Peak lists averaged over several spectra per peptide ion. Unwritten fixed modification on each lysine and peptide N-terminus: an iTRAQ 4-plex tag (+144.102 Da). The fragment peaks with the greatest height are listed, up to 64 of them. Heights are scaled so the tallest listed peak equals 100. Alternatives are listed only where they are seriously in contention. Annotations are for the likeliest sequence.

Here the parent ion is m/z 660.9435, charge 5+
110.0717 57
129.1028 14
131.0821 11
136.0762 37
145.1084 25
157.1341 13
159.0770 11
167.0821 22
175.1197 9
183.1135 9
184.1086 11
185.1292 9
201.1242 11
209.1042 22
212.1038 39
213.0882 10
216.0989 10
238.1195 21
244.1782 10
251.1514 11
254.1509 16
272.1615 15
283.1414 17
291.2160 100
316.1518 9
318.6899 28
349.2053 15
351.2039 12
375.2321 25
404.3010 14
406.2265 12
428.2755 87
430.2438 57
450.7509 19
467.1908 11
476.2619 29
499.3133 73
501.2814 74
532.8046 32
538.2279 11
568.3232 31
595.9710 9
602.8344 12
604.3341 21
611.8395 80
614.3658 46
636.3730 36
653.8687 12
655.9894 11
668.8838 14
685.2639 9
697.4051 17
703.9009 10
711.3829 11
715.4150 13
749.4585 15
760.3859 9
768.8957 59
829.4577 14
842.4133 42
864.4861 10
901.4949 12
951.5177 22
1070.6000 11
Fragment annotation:
110.0717 → imm(H)
131.0821 → internal SA-CO
145.1084 → whole tag
157.1341 → internal AL-CO
159.0770 → internal SA
183.1135 → internal LS-H2O
184.1086 → internal PN-CO
185.1292 → internal AL
201.1242 → internal LS
209.1042 → internal AH
212.1038 → internal PN
216.0989 → internal TN
244.1782 → b1
251.1514 → internal LH
254.1509 → internal ALS-H2O
272.1615 → internal ALS
283.1414 → internal PNA
291.2160 → y1
316.1518 → internal LSD
318.6899 → y4++
375.2321 → y5++
428.2755 → y2
430.2438 → b3
467.1908 → internal HVDD
476.2619 → y7++
499.3133 → y3
501.2814 → b4
532.8046 → y8++
568.3232 → y9++
602.8344 → y10-H2O++
604.3341 → b11++
611.8395 → y10++
614.3658 → b5
636.3730 → y4
653.8687 → b12++
697.4051 → b6-H2O
703.9009 → y12++
711.3829 → b13++
715.4150 → b6
749.4585 → y5
760.3859 → b14-NH3++
768.8957 → b14++
829.4577 → b7
842.4133 → b15++
864.4861 → y6
951.5177 → y7
1070.6000 → b10
Best candidate: VADALTNAVAHVDDM(+15.99)PNALSALSDLHAHK
Assignment confidence: almost certain
Elemental formula: C136[13C]6H230N40[15N]2O46S
Intensity explained: 84%
Cleavages seen: 23 of 28

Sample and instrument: In terms of species, the sample is from Plasmodium falciparum. MS/MS fragmentation: HCD.